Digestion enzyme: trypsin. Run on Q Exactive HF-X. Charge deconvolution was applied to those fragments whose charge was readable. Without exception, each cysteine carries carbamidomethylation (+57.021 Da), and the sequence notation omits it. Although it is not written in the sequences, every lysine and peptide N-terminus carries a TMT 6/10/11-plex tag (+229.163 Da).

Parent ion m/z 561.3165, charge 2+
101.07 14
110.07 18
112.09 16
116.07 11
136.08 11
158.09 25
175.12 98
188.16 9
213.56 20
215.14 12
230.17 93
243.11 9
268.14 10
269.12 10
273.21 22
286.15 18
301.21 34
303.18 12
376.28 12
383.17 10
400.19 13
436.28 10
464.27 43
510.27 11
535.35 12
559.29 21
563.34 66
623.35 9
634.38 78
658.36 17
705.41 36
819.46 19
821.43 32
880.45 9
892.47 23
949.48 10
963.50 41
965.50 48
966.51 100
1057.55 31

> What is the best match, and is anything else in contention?
1. AYVAANQR: near certain

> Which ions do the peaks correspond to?
101.07 [imm(Q)] | 112.09 [imm(R-NH3)] | 136.08 [imm(Y)] | 158.09 [y1-NH3+] | 175.12 [y1+] | 230.17 [tag ion] | 243.11 [NQ internal] | 273.21 [a1+] | 286.15 [y2-NH3+] | 301.21 [b1+] | 303.18 [y2+] | 400.19 [y3-NH3+] | 436.28 [a2+] | 464.27 [b2+] | 535.35 [a3+] | 559.29 [y5+] | 563.34 [b3+] | 634.38 [b4+] | 658.36 [y6+] | 705.41 [b5+] | 819.46 [b6+] | 821.43 [y7+]

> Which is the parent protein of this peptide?
UPF0449 protein C19orf25 (C19orf25, Q9UFG5), residues 68 to 75.

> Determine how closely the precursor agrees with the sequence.
Theoretical m/z = 561.3169, thus error = -0.7 ppm.

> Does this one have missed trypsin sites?
Missed cleavages: none.